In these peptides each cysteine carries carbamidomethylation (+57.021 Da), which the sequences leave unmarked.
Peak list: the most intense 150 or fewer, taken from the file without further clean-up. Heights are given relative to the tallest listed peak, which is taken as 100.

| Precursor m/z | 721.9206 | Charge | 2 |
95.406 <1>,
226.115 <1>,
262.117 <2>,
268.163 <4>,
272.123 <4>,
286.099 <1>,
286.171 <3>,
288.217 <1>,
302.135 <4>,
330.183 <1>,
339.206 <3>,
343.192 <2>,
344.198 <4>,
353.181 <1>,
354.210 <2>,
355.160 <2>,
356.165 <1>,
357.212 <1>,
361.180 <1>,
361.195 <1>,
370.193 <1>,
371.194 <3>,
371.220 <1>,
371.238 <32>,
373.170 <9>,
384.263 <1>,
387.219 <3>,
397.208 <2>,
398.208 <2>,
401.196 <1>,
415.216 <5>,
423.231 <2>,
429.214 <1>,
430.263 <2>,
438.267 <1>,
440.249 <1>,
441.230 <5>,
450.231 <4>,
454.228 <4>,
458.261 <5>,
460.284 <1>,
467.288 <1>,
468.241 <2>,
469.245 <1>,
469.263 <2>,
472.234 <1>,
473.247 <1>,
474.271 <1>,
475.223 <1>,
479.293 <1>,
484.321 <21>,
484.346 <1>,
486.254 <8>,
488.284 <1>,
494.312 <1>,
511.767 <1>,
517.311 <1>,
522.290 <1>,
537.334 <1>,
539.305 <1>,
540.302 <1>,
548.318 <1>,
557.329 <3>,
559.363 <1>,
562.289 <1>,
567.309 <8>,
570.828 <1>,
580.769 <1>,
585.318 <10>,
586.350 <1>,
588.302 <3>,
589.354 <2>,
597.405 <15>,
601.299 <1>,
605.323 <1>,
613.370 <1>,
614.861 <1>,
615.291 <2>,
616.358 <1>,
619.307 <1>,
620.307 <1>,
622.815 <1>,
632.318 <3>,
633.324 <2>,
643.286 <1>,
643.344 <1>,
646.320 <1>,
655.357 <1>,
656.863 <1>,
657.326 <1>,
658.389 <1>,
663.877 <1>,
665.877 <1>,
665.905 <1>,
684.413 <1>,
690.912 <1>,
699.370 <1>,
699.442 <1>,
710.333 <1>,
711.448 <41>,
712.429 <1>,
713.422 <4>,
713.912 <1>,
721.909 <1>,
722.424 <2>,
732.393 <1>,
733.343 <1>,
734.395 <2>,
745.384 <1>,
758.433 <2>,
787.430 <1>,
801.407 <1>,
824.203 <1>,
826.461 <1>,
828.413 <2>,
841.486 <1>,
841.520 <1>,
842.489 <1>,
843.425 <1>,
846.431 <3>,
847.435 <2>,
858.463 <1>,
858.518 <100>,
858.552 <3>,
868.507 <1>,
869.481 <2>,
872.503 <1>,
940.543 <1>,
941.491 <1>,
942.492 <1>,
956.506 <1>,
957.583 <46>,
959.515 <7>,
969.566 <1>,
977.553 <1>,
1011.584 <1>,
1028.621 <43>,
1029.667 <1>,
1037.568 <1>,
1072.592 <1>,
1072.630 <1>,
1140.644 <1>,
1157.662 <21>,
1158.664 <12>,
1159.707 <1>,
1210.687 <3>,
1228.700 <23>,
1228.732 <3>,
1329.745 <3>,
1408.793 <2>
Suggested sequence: LTAEAVFNLLPVR
Assignment confidence: firm
Mods: none; Chemical formula: C67H111N17O18; Intensity explained: 76%; Cleavages seen: 10 of 12; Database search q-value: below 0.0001; Neutral mass: 1441.827 Da; Order not shown by the fragments: P11-R13
Ions assigned: 262.12 internal-FN, 268.16 b3-H2O, 272.12 internal-AEA, 302.14 internal-TAE, 354.21 y3-NH3, 371.24 y3, 373.17 internal-TAEA, 387.22 a4, 397.21 b4-H2O, 415.22 b4, 438.27 internal-NLLP, 458.26 a5, 468.24 b5-H2O, 474.27 internal-VFNL, 479.29 y8^2, 484.32 y4, 486.25 b5, 488.28 internal-FNLL, 557.33 a6, 567.31 b6-H2O, 585.32 b6, 597.41 y5, 656.86 y12-NH3^2, 711.45 y6, 732.39 b7, 828.41 b8-H2O, 841.49 y7-NH3, 846.43 b8, 847.44 b8 13C, 858.52 y7, 942.49 b9-NH3, 957.58 y8, 959.52 b9, 1011.58 y9-NH3, 1028.62 y9, 1072.59 b10, 1140.64 y10-NH3, 1157.66 y10, 1158.66 y10 13C, 1210.69 y11-H2O, 1228.70 y11, 1329.75 y12

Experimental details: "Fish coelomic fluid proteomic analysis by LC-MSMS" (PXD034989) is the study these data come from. The enzyme used for digestion was trypsin. Mass spectrometer: timsTOF Pro.